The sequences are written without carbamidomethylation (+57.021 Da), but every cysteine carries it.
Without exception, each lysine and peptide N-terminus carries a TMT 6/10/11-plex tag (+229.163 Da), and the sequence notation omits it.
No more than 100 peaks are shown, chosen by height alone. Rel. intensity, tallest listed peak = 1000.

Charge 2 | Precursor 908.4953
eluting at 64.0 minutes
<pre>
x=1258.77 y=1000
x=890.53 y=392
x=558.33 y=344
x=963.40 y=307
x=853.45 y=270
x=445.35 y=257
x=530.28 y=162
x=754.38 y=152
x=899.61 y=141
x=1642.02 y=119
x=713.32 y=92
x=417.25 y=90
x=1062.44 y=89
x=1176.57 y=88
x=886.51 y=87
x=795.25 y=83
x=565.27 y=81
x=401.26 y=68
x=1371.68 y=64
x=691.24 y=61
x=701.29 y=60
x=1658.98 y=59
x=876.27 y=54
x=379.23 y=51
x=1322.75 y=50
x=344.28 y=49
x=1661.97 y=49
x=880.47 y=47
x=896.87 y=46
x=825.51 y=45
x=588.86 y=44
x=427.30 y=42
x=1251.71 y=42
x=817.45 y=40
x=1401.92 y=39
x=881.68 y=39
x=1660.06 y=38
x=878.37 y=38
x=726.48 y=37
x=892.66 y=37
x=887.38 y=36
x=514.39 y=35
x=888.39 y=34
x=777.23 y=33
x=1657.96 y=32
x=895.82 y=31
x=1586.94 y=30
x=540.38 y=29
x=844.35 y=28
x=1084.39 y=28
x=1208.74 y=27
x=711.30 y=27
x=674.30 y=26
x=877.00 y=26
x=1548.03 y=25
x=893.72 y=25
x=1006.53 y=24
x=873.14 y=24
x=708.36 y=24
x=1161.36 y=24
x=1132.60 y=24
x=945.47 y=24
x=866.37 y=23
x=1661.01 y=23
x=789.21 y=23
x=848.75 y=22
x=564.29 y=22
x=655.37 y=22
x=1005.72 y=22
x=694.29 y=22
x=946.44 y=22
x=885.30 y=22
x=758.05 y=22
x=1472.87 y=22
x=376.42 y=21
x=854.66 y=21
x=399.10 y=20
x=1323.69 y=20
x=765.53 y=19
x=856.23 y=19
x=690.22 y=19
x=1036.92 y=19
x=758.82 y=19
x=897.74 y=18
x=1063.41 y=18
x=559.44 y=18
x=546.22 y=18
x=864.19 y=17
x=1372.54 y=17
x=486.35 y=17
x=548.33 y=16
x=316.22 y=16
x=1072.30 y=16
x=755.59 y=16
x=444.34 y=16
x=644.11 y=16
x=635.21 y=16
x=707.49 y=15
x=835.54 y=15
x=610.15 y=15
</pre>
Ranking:
- GGTIPVVPTAEFQDR	0.99
Elemental formula: C78[13C]4H131N20[15N]O25; Theoretical neutral mass: 1814.9730 Da; Backbone bonds with an ion: 10 of 14; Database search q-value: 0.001; Source protein: Glutamate dehydrogenase 1, mitochondrial (Glud1, P26443); Location: 482-496; Species: Mus musculus; Measured neutral mass: 1814.976 Da; Residues whose order the peaks leave open: G1-G2, T9-A10, F12-D14
Interpreted peaks: 565.27 y4, 694.29 y5, 866.37 y7, 963.40 y8, 1062.44 y9, 1258.77 y11, 1371.68 y12, 1472.87 y13, 344.28 b2, 445.35 b3, 558.33 b4, 655.37 b5, 754.38 b6, 853.45 b7, 1251.71 b11, 1642.02 b14, 945.47 y8-H2O, 427.30 b3-H2O, 540.38 b4-H2O, 417.25 a3, 530.28 a4, 726.48 a6, 825.51 a7, 899.61 p-H2O^2, 559.44 b4 isotope, 1063.41 y9 isotope, 1372.54 y12 isotope

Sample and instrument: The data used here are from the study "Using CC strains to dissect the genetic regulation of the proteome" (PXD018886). The sample analysed here came from Mus musculus. Sample details: material: liver; strain: Collaborative Cross inbred strains (mixed); mixed: 10 Collaborative Cross mice of both sexes plus pooled reference channel. Proteolysis was carried out with trypsin. Setup: Orbitrap Fusion Lumos, CID. Fragment m/z values are accurate only to about 0.5.